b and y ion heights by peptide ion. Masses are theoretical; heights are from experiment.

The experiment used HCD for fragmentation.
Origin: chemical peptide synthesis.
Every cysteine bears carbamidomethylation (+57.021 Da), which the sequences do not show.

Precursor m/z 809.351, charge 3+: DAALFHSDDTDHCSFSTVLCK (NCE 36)
147.113 22 y1
187.071 77 b2
258.108 100 b3
307.143 85 y2
371.193 22 b4
420.228 26 y3
518.261 4 b5
519.296 6 y4
620.344 4 y5
655.320 9 b6
663.273 4 b12++
707.376 7 y6
743.289 7 b13++
786.805 7 b14++
854.444 4 y7
860.339 6 b15++
886.367 6 y15++
903.855 3 b16++
941.476 10 y8
954.896 7 y16++
972.406 6 b9
1028.430 5 y17++
1101.507 10 y9
1188.480 18 b11
1238.566 3 y10
1325.539 4 b12

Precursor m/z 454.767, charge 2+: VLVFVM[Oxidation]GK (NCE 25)
147.113 7 y1
204.134 1 y2
213.160 60 b2
312.228 6 b3
348.691 6 y6++
351.170 8 y3
405.233 2 y7++
450.238 13 y4
597.307 40 y5
696.375 100 y6
809.459 10 y7

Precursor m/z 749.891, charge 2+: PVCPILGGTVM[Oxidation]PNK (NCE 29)
147.113 5 y1
197.128 43 b2
261.156 4 y2
357.159 100 b3
358.208 37 y3
454.212 4 b4
505.244 12 y4
523.289 2 y10++
567.296 15 b5
571.816 9 y11++
604.312 4 y5
651.831 39 y12++
680.380 11 b6
705.360 3 y6
737.401 3 b7
762.381 9 y7
819.403 49 y8
895.471 2 b9
932.487 31 y9
994.539 1 b10
1045.571 7 y10
1141.574 3 b11
1142.624 68 y11
1302.654 14 y12
1401.723 2 y13

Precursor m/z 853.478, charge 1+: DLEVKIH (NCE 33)
156.077 45 y1
229.118 39 b2
269.161 15 y2
358.161 100 b3
397.256 18 y3
457.229 28 b4
496.324 7 y4
585.324 3 b5
625.367 1 y5
698.408 36 b6
738.451 2 y6

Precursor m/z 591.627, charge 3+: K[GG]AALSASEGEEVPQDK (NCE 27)
147.113 1 y1
244.129 5 y4++
262.140 6 y2
293.663 1 y5++
314.182 3 b2
372.206 3 b7++
385.219 3 b3
390.198 2 y3
436.727 2 b8++
451.217 2 y8++
465.238 6 b9++
487.251 100 y4
498.303 10 b4
529.759 8 b10++
585.336 6 b5
586.320 24 y5
594.281 8 b11++
594.773 4 y11++
643.815 1 b12++
656.373 24 b6
715.362 29 y6
743.405 15 b7
844.405 10 y7
872.447 14 b8
901.426 39 y8
929.469 9 b9
1030.469 4 y9
1058.511 7 b10
1117.501 2 y10
1187.554 11 b11
1188.538 5 y11
1286.622 2 b12

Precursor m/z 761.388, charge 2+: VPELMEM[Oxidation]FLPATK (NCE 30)
147.113 13 y1
197.128 16 b2
248.160 18 y2
319.198 6 y3
326.171 26 b3
416.250 100 y4
439.255 15 b4
529.334 11 y5
570.296 6 b5
676.403 8 y6
711.854 100 y12++
823.438 12 y7
846.374 6 b7
952.481 32 y8
993.442 16 b8
1083.521 36 y9
1106.526 18 b9
1196.605 23 y10
1325.648 16 y11

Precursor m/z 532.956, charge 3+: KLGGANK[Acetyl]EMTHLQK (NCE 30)
147.113 64 y1
242.186 7 b2
275.171 24 y2
356.211 29 b7++
379.205 7 y6++
388.255 27 y3
420.732 7 b8++
525.314 27 y4
541.309 9 b6
585.800 11 y9++
605.306 24 b11++
626.362 36 y5
649.830 20 y11++
661.848 38 b12++
678.340 100 y12++
725.877 27 b13++
734.882 89 y13++
757.403 36 y6
840.457 11 b8

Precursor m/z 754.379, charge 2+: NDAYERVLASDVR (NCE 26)
175.119 4 y1
230.077 1 b2
274.187 100 y2
301.114 2 b3
458.272 4 y8++
639.844 31 y11++
759.436 1 y7
1234.570 42 b11
1333.638 1 b12

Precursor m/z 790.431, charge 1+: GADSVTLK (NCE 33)
129.066 9 b2
147.113 38 y1
244.093 18 b3
260.197 30 y2
331.125 43 b4
361.245 100 y3
430.193 16 b5
460.313 16 y4
531.241 31 b6
547.345 35 y5
644.325 9 b7
662.372 11 y6
733.409 1 y7

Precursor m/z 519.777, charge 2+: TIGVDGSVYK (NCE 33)
147.113 12 y1
215.139 20 b2
272.160 10 b3
310.176 27 y2
409.245 7 y3
496.277 3 y4
553.298 17 y5
668.325 19 y6
767.393 6 y7
824.415 100 y8
937.499 2 y9

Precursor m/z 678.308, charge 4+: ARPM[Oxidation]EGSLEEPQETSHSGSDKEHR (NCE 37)
175.119 24 y1
228.146 11 b2
285.161 7 y4++
312.178 34 y2
329.652 4 b6++
373.169 10 b7++
429.711 4 b8++
441.220 8 y3
458.218 5 y8++
472.234 7 b4
494.232 9 b9++
526.747 12 y9++
532.245 29 y14+++
569.315 28 y4
570.263 7 y10++
601.276 9 b5
620.787 19 y11++
658.298 13 b6
676.297 18 b19+++
684.342 4 y5
685.308 32 y12++
745.330 49 b7
749.337 22 y13++
771.374 7 y6
797.864 100 y14++
828.396 24 y7
858.414 29 b8
862.385 5 y15++
915.428 36 y8
926.906 7 y16++
987.456 34 b9
1052.487 35 y9
1116.499 24 b10
1139.519 14 y10
1240.567 9 y11
1369.609 6 y12

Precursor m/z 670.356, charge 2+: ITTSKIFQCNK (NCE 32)
147.113 20 y1
215.139 45 b2
261.156 26 y2
316.187 2 b3
403.219 5 b4
421.186 42 y3
469.250 13 y7++
512.766 27 y8++
531.314 20 b5
549.245 29 y4
563.290 67 y9++
597.303 2 b10++
613.814 100 y10++
644.398 28 b6
696.313 90 y5
791.466 9 b7
809.397 80 y6
919.525 9 b8
937.492 30 y7
1024.524 37 y8
1079.555 5 b9
1125.572 55 y9
1193.598 5 b10
1226.620 17 y10

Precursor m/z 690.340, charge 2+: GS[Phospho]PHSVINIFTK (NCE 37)
147.113 71 y1
248.160 100 y2
395.229 66 y3
508.313 12 y4
529.803 16 y9++
578.330 9 y10++
622.356 24 y5
645.239 4 b6
735.440 29 y6
834.508 19 y7
872.366 9 b8
921.540 70 y8
985.450 3 b9
1058.599 53 y9